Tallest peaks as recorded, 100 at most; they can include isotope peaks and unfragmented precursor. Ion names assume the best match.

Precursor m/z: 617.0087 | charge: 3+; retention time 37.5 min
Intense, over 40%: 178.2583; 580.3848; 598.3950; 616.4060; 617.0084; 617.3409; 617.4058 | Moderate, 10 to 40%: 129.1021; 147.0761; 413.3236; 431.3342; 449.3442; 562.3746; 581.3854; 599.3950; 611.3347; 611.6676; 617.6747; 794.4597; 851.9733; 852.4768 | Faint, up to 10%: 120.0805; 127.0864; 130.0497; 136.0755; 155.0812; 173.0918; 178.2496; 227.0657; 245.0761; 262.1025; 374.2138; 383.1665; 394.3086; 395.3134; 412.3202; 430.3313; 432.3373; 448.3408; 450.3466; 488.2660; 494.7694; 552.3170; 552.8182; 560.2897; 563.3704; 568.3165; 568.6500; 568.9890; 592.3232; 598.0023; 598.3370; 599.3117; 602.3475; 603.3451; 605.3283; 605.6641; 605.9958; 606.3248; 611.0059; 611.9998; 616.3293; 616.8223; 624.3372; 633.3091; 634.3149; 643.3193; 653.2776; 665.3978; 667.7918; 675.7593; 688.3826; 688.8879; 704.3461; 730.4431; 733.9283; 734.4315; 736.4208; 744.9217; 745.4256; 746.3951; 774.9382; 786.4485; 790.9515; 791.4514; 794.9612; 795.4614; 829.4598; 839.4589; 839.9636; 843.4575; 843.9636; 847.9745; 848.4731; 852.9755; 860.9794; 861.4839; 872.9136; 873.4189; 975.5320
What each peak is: 127.0864 (a2) | 130.0497 (y1-NH3) | 147.0761 (y1) | 155.0812 (b2) | 245.0761 (y2-NH3) | 262.1025 (y2) | 383.1665 (b4) | 488.2660 (y8(2+)) | 494.7694 (b9(2+)) | 552.3170 (y9(2+)) | 552.8182 (y9(2+) iso1) | 560.2897 (b10(2+)) | 598.0023 (y15(3+)) | 598.3370 (y15(3+) iso1) | 602.3475 (y5) | 611.0059 (prec-H2O(3+)) | 611.3347 (prec-NH3(3+)) | 611.6676 (prec-NH3(3+) iso1) | 611.9998 (prec-NH3(3+) iso2) | 617.0084 (prec(3+)) | 617.3409 (prec(3+) iso1) | 617.6747 (prec(3+) iso2) | 624.3372 (b11(2+)) | 633.3091 (b6) | 634.3149 (b6 iso1) | 665.3978 (y11(2+)) | 688.3826 (b12(2+)) | 688.8879 (b12(2+) iso1) | 730.4431 (y6) | 733.9283 (y12(2+)) | 734.4315 (y12(2+) iso1) | 744.9217 (b13(2+)) | 745.4256 (b13(2+) iso1) | 746.3951 (b7) | 790.9515 (y13(2+)) | 791.4514 (y13(2+) iso1) | 794.4597 (b14(2+)) | 794.9612 (b14(2+) iso1) | 795.4614 (b14(2+) iso2) | 839.4589 (y14-NH3(2+)) | 839.9636 (y14-NH3(2+) iso1) | 843.4575 (b15-NH3(2+)) | 843.9636 (b15-NH3(2+) iso1) | 847.9745 (y14(2+)) | 848.4731 (y14(2+) iso1) | 851.9733 (b15(2+)) | 852.4768 (b15(2+) iso1) | 852.9755 (b15(2+) iso2) | 861.4839 (y7) | 975.5320 (y8)
Top hit: GPNNHLLKNMKKIVDQ, probability 99%
Modifications: none; Molecular formula: C80H137N25O23S; Theoretical neutral mass: 1848.0040 Da; Matched intensity: 41%; Cleavages seen: 15 of 15; Protein: Carboxypeptidase E (CPE, P16870); Position in protein: 206-221; Protein's organism: Homo sapiens; Observed mass: 1848.004 Da; Order taken from the database: none

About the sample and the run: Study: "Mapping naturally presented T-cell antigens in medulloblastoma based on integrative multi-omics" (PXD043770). Organism: Homo sapiens. Sample details: material: brain tumor tissue; clinical group: medulloblastoma; extract: HLA class II immunoprecipitation (Tü39 and L243). Was there a digestion step? No, the peptides were measured without protease treatment. Spectra from Orbitrap Fusion Lumos, fragmentation method HCD.